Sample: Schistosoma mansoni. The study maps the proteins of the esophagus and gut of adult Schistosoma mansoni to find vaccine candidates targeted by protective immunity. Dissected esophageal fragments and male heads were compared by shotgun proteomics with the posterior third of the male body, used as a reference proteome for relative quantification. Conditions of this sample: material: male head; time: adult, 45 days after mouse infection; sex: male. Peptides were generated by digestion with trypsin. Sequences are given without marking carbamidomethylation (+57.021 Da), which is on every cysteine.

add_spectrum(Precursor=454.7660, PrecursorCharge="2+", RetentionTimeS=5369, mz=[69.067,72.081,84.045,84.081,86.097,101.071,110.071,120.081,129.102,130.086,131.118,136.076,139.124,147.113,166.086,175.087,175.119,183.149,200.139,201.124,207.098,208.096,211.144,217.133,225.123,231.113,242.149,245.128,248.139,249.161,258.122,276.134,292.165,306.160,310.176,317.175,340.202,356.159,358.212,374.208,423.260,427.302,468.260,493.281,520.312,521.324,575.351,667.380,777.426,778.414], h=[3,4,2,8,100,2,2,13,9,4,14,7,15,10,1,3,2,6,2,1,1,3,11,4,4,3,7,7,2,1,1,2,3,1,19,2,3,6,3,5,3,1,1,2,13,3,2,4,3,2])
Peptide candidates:
* IQFPLYK | 99%
PTMs: none
Molecular formula: C46H69N9O10
Precursor error: +0.8 ppm
Share of listed intensity explained: 76%
Backbone bonds with an ion: 5 of 6
Taxon: Schistosoma mansoni
Order not shown by the fragments: I1-Q2
Marked peaks: 147.11 [y_1], 310.18 [y_2], 423.26 [y_3], 520.31 [y_4], 667.38 [y_5], 242.15 [b_2], 129.10 [y_1-H2O], 130.09 [y_1-NH3], 292.17 [y_2-H2O], 778.41 [y_6-NH3], 225.12 [b_2-NH3], 468.26 [b_4-H2O], 183.15 [internal PL-CO], 211.14 [internal PL], 217.13 [internal FP-CO], 245.13 [internal FP], 248.14 [internal QF-CO], 276.13 [internal QF], 358.21 [internal FPL], 374.21 [internal PLY], 84.05 [Imm-Q-NH3], 84.08 [Imm-K-NH3], 86.10 [Imm-L/I], 101.07 [Imm-Q], 120.08 [Imm-F], 136.08 [Imm-Y]